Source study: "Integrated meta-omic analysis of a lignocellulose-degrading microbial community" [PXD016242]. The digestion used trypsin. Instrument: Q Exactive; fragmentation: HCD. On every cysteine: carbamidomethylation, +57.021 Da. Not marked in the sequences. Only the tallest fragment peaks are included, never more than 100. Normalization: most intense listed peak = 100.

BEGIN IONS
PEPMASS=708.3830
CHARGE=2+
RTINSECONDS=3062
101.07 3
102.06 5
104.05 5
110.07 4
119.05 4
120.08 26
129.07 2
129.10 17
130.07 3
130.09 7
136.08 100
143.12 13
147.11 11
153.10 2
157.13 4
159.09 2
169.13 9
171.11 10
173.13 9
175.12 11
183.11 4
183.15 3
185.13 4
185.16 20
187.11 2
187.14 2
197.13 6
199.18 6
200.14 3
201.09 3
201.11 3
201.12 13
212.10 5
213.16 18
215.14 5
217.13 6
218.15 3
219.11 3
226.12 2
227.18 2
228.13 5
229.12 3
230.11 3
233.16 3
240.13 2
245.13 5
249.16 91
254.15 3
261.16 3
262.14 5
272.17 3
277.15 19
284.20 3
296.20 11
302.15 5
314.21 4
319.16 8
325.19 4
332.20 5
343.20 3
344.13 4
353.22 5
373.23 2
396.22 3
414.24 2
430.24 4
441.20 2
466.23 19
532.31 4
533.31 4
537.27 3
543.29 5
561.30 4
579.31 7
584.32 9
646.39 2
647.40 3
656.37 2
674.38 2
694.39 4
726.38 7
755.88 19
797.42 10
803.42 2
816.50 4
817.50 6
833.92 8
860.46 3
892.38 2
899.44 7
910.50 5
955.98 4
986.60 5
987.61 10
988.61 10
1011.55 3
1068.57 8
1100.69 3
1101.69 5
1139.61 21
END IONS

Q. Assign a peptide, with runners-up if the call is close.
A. YIAGTLAFIFGDK
How sure: almost certain

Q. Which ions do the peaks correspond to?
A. 101.07: AG-CO internal; 120.08: Imm-F; 129.07: AG internal; 129.10: y1-H2O; 130.09: y1-NH3; 136.08: Imm-Y; 147.11: y1; 157.13: IA-CO internal; 185.13: IA internal; 187.14: TL-CO internal; 197.13: TL-H2O internal; 212.10: AGT-H2O internal; 215.14: TL internal; 219.11: AF internal; 230.11: AGT internal; 233.16: FI-CO internal; 249.16: a2; 261.16: FI internal; 262.14: y2; 277.15: b2; 319.16: y3; 332.20: LAF internal; 343.20: IAGT internal; 466.23: y4; 561.30: y5-H2O; 579.31: y5; 726.38: y6; 797.42: y7; 910.50: y8; 1011.55: y9; 1068.57: y10; 1139.61: y11

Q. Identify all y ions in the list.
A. y1, y2, y3, y4, y5, y6, y7, y8, y9, y10 and y11.